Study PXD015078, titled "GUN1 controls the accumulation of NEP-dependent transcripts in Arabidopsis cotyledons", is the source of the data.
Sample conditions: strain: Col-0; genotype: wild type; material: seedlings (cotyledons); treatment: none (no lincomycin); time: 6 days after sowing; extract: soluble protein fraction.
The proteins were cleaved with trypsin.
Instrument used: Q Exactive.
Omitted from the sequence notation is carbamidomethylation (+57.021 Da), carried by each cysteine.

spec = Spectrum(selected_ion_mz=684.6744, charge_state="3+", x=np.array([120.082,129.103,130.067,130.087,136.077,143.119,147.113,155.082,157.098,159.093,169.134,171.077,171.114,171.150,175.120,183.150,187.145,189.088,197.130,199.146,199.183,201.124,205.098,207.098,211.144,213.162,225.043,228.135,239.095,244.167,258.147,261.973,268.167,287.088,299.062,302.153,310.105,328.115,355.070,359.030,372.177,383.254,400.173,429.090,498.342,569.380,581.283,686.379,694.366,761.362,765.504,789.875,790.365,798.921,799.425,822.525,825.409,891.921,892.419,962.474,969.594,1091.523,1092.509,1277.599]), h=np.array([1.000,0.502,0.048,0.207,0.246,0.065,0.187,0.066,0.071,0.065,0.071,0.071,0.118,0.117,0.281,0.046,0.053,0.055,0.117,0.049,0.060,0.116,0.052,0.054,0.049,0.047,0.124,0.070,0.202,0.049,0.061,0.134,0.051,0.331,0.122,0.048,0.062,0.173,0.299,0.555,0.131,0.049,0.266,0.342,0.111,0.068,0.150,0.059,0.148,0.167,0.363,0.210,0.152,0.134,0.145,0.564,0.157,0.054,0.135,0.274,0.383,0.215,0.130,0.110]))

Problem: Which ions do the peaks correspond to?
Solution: {"y1": 175.120, "y4": 581.283, "y5": 694.366, "y6": 825.409, "y7": 962.474, "y8": 1091.523, "y9": 1277.599, "y11 2+": 761.362, "y12 2+": 789.875, "y14 2+": 891.921, "b2": 157.098, "a2": 129.103, "int(FGP)": 302.153, "immonium F": 120.082, "immonium Y": 136.077, "immonium W": 159.093}

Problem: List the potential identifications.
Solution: GVIGFGPFWEHMLGYWR
Reliability: almost certain, 99%
Runners-up: none close

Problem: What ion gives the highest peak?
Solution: Ion immonium F is the peak at m/z 120.082: the immonium ion of phenylalanine.

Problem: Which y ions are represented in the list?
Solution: y1, y4, y5, y6, y7, y8, y9, y11, y12 and y14.

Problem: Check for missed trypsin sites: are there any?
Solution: No missed cleavages.